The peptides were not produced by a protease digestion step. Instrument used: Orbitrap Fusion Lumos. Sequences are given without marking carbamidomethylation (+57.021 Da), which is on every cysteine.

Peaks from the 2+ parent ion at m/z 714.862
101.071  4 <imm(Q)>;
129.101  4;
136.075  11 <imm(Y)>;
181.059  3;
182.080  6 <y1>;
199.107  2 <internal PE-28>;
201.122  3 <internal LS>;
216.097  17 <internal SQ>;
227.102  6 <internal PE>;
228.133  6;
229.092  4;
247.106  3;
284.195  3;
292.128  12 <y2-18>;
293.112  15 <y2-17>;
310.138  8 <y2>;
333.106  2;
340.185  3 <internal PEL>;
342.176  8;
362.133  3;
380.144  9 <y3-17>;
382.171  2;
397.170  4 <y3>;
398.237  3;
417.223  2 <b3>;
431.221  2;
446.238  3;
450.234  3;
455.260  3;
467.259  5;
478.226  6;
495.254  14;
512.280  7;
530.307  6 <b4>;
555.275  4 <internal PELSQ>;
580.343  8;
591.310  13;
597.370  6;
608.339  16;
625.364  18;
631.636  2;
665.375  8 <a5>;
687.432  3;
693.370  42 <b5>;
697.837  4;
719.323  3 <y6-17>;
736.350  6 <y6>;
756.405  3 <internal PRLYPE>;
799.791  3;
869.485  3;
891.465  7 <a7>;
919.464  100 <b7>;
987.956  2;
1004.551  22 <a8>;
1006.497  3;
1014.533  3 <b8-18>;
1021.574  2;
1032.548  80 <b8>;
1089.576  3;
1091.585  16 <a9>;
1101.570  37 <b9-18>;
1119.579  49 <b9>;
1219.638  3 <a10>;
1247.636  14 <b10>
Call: YPRLYPELSQY (prob. 0.99)
Calculated mass: 1427.7085 Da | Matched intensity: 75% | Backbone bonds with an ion: 7 of 10 | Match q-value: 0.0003 | Protein match: Syntenin-1 (SDCBP, O00560) | Observed mass: 1427.709 Da